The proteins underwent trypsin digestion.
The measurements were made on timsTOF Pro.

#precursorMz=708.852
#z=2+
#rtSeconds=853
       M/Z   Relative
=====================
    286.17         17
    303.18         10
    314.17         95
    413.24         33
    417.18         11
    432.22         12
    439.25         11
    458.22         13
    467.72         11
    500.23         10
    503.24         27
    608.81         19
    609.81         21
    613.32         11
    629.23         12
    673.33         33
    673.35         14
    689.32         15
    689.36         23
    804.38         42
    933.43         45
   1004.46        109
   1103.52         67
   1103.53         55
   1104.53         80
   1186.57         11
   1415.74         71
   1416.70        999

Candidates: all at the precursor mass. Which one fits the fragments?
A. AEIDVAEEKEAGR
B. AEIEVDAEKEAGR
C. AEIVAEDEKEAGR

Option C. Matched fragment ions of the b and y series: 7 for A, 7 for B and 12 for C.

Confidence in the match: confident
Fragment assignments:
286.17  a3
303.18  y3
314.17  b3
413.24  b4
432.22  y4
458.22  y8-H2O 2+
608.81  y11 2+
613.32  b6
673.33  y12 2+
689.36  y6
804.38  y7
933.43  y8
1004.46  y9
1103.53  y10
1416.70  prec